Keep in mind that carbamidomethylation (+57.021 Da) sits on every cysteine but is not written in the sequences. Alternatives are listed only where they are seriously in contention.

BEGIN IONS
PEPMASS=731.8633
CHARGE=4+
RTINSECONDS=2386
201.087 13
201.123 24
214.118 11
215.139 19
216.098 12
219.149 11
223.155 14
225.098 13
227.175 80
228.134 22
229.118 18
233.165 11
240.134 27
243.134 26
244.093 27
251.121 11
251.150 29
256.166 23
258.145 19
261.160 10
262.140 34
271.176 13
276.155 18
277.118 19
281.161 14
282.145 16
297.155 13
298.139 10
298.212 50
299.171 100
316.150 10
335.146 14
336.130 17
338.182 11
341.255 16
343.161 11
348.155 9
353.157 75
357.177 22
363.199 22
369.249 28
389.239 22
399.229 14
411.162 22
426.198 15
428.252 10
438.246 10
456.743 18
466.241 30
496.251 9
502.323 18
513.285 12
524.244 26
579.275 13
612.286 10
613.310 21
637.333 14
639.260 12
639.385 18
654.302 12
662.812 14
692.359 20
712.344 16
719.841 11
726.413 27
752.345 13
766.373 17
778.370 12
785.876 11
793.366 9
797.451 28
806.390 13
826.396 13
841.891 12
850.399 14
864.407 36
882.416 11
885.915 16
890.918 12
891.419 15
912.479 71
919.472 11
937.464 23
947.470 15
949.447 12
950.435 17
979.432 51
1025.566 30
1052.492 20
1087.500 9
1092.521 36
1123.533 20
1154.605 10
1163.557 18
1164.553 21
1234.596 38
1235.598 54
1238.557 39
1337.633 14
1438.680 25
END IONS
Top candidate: TNHLFMTGPSHTVFEAEIDASHILEK
Est. probability: 0.99
Formula: C130H198N34O41S | Matched intensity: 31% | Cleavages seen: 18 of 25 | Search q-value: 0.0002 | Taxon: Roseburia intestinalis | Observed mass: 2923.424 Da
Annotation:
b3	353.16
y8	912.48
y9	1025.57
b4	466.24
y7	797.45
y6	726.41
y3	389.24
int DASH	411.16
b5	613.31
y2-H2O	258.15
y8²⁺	456.74
y4	502.32
y2	276.16
y5	639.39
b3-NH3	336.13
b17²⁺	950.44
b16²⁺	885.92
b13²⁺	712.34
b12²⁺	662.81
b3-H2O	335.15
b15²⁺	850.40
y7²⁺	399.23
b2	216.10
y9²⁺	513.29
b12-NH3²⁺	654.30
b15-NH3²⁺	841.89
int HTV	338.18
b14²⁺	785.88
int TGPS	343.16
a4	438.25
y10	1154.61
b11²⁺	612.29
int FEA	348.16

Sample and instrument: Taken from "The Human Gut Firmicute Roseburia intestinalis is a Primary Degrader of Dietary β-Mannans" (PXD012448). Derived from Roseburia intestinalis L1-82. Conditions of this sample: strain: L1-82; genome: PRJNA30005; medium: YCFA with 0.5% acetylated galactoglucomannan; time: mid-exponential phase. Digested with trypsin. The spectra come from Q Exactive, and fragmentation was by HCD.